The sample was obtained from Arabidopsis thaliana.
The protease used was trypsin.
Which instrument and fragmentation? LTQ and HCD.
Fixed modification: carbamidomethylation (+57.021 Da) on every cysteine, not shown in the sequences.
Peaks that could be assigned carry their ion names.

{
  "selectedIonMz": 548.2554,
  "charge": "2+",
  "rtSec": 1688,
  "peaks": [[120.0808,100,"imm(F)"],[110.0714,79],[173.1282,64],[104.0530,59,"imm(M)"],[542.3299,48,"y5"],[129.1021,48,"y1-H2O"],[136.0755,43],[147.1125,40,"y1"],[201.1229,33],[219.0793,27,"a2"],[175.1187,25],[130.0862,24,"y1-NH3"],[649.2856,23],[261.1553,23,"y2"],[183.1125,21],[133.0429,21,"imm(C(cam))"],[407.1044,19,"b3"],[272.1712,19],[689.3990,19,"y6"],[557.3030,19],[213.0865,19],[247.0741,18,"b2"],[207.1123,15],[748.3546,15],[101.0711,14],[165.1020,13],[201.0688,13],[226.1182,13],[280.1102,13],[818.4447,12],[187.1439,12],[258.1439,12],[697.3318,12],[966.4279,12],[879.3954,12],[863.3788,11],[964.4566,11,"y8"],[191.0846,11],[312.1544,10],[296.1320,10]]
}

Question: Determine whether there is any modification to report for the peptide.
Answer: No.

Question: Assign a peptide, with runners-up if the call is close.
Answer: MDCFPALNK
Probability: 90%

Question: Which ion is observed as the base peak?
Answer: m/z 120.0808 corresponds to imm(F), i.e. the immonium ion of phenylalanine.

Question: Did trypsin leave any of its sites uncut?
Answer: No missed sites.

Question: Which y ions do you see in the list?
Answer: y1, y2, y5, y6 and y8.